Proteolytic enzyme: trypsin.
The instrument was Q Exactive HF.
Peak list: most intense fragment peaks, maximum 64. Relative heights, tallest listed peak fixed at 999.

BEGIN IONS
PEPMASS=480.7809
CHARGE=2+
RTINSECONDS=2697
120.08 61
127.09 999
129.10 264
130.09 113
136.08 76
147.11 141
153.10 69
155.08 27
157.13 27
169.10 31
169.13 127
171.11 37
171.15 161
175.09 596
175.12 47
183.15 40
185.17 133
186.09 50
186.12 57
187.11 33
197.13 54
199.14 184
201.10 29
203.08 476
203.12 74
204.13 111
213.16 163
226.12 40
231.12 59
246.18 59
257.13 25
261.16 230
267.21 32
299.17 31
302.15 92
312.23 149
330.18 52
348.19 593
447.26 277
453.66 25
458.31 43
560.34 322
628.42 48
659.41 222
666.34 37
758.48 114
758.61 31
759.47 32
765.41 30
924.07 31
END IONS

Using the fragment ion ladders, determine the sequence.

Charge 2+ and m/z 480.7809 put the neutral mass of the precursor at 959.547 Da.

With water plus a proton (19.018) as the starting point, the y ladder from the C-terminus reads:
y1 147.11: +128.09 = K
y2 204.13: +57.02 = G
y3 261.16: +57.03 = G
y4 348.19: +87.03 = S
y5 447.26: +99.07 = V
y6 560.34: +113.08 = L/I
y7 659.41: +99.07 = V
y8 758.48: +99.07 = V
Subtract the last y ion from the whole peptide (MH+): 202.07 = maybe A + M, or D + S; order not shown

b-ion series, N-terminus onward, starting at 1.007 (a proton):
b2 203.08: +202.07 = maybe A + M, or D + S; order not shown
b3 302.15: +99.07 = V

Partial sequence: [gap 202.07]VVLVSGGK. Any L could be I.

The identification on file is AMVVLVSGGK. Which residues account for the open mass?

202.07: AM, 202.078 by calculation
The whole peptide comes to 959.547 Da, against 959.547 measured.

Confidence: 99%
Marked peaks: y1-H2O (129.10), y1-NH3 (130.09), y1 (147.11), int. VV-CO (171.15), a2 (175.09), int. VL-CO (185.17), y2-H2O (186.12), y2-NH3 (187.11), int. VV (199.14), b2 (203.08), int. MV-CO (203.12), y2 (204.13), int. VL (213.16), int. MV (231.12), y3 (261.16), b3 (302.15), int. VVL (312.23), y4-H2O (330.18), y4 (348.19), y5 (447.26), y6 (560.34), y7 (659.41), y8 (758.48)